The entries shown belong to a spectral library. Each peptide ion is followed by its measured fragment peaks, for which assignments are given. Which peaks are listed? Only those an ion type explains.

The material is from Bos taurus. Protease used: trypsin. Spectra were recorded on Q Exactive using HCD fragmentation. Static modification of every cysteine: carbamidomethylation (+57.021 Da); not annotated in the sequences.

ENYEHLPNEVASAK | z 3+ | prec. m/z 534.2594
147.113	55	y1
201.123	21	y2-NH3
218.150	28	y2
226.082	30	b2-H2O
258.144	11	int. VAS
305.183	36	y3
358.210	15	y4-H2O
376.220	100	y4
380.192	12	int. EHL
430.171	16	int. YEH
475.289	37	y5
586.316	12	y6-H2O
588.806	12	y11-H2O++
604.329	25	y6
655.246	45	b5-H2O
679.340	14	y12++
718.373	21	y7
768.332	52	b6-H2O
815.426	68	y8
979.431	14	b8-H2O
1108.467	12	b9-H2O
Estimated confidence: confident

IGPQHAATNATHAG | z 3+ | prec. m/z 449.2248
143.118	13	a2
171.113	11	b2
284.136	13	y3
456.218	6	y5
472.239	9	b10-H2O++
481.247	62	b10++
522.770	21	b11-H2O++
523.262	9	b11-NH3++
531.771	100	b11++
579.280	6	y12-H2O++
616.793	23	y13++
742.341	6	y8
813.390	9	y9
950.447	10	y10
961.487	14	b10
Estimated confidence: confident

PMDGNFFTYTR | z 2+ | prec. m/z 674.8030
175.118	18	y1
201.106	67	a2
229.098	26	b2
344.126	20	b3
439.229	11	y3
498.163	13	b5-NH3
540.279	22	y4
662.269	9	b6
687.347	42	y5
834.413	34	y6
948.471	15	y7
1005.475	51	y8
1103.487	5	y9-NH3
1120.508	100	y9
1251.546	52	y10
Estimated confidence: confident